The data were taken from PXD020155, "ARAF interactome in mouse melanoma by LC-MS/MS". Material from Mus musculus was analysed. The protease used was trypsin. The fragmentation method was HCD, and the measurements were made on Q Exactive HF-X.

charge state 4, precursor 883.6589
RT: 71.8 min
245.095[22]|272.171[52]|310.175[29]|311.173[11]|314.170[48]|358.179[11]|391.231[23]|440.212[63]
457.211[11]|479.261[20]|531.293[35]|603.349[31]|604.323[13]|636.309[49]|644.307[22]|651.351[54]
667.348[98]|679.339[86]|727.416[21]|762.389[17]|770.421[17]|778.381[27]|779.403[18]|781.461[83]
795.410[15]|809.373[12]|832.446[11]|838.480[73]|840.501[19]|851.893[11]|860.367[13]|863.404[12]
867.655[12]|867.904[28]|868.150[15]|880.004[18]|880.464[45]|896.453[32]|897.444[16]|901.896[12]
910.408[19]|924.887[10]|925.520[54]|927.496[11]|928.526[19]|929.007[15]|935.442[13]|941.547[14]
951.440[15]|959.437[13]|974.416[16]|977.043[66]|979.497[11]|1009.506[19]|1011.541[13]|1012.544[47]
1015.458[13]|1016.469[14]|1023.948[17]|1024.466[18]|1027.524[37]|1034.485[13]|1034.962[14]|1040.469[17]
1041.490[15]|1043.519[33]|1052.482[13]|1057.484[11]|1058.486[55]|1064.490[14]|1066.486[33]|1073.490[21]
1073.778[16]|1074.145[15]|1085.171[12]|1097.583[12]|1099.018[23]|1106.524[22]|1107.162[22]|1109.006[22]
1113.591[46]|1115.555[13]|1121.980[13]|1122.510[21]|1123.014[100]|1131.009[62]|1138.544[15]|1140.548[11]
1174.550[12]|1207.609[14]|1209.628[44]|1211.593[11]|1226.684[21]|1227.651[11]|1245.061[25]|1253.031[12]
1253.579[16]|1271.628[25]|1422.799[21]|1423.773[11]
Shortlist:
#1 DVVVDLVCYRRNGHNEM[+15.9949]DEPMFTQPLM[+15.9949]YK, probability 75%
#2 DVVVDLVCYRRNGHNEMDEPM[+15.9949]FTQPLM[+15.9949]YK, probability 10%
Measured neutral mass: 3530.606 Da
Annotation for the first candidate: 310.175 is y2, 314.170 is b3, 358.179 is internal PLM[+15.9949], 440.212 is y7-NH3(2+), 457.211 is y3, 603.349 is y5-CH4SO, 636.309 is y10(2+), 667.348 is y5, 778.381 is y6-NH3, 795.410 is y6, 867.655 is precursor-CH4SO(4+), 867.904 is precursor-CH4SO(4+)+i, 868.150 is precursor-CH4SO(4+)+2i, 896.453 is y7, 935.442 is b16(2+), 1040.469 is y25(3+), 1043.519 is y8, 1057.484 is b18-H2O(2+), 1066.486 is b18(2+), 1073.490 is y26(3+), 1106.524 is y27(3+), 1121.980 is b19-H2O(2+), 1122.510 is b19-NH3(2+), 1131.009 is b19(2+), 1174.550 is y9, 1207.609 is y10-CH4SO, 1245.061 is b21(2+), 1271.628 is y10